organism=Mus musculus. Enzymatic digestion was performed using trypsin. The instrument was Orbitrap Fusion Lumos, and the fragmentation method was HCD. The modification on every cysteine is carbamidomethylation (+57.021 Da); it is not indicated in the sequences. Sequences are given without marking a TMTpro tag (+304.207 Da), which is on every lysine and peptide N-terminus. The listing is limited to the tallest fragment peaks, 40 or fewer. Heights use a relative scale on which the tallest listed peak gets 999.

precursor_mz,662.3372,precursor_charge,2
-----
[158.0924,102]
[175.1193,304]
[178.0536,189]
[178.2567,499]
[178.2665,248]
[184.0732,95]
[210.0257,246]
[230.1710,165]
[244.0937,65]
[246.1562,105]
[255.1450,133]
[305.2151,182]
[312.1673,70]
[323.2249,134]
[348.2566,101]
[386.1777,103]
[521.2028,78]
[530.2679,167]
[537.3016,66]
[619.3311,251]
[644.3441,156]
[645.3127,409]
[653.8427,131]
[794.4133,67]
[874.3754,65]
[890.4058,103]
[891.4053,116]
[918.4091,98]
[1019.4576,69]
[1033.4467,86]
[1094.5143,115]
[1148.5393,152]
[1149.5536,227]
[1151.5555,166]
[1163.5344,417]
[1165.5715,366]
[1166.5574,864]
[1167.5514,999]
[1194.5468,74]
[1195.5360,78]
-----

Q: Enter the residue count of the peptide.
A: Its length is 9 residues.

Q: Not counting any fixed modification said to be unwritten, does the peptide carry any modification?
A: Negative.

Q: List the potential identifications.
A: TMQENSGPR (prob. 99%)

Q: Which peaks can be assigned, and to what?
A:
158.0924  y1-NH3
175.1193  y1
255.1450  y2-NH3
305.2151  intact tag
312.1673  y3-NH3
530.2679  y5
537.3016  b2
918.4091  y8
1149.5536  b8

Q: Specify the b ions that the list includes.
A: b2 and b8.